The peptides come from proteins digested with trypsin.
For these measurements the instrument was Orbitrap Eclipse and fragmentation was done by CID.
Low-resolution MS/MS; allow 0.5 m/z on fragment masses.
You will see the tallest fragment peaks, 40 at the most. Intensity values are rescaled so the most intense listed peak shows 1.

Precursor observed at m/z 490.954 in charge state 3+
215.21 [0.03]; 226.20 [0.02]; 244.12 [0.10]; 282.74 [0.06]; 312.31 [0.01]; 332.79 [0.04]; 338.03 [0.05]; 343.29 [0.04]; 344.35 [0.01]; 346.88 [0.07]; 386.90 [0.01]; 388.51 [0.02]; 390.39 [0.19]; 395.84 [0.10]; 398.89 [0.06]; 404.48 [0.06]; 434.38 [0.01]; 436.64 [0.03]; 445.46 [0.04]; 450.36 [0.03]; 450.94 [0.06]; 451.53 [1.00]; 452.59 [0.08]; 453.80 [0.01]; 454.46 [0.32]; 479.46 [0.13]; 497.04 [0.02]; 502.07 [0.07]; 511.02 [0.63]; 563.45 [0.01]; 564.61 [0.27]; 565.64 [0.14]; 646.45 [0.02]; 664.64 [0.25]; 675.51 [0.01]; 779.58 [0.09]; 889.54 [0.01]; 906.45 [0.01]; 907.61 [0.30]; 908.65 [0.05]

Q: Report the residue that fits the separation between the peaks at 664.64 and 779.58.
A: The gap equals 114.94 and corresponds to aspartate (D), which has a residue mass of 115.03.

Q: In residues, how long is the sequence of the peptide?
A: 7 residues in total.

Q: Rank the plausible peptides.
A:
1. (+304.21)-MEVDQLK(+304.21) - 0.99

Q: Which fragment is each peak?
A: 451.53: y1 | 511.02: b6^2+ | 907.61: b5 | 564.61: y2 | 664.64: b3 | 390.39: b4^2+ | 779.58: b4 | 452.59: y1 isotope | 346.88: y3^2+ | 502.07: b6-18^2+ | 404.48: y4^2+ | 908.65: b5 isotope

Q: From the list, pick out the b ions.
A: b3, b4, b5 and b6.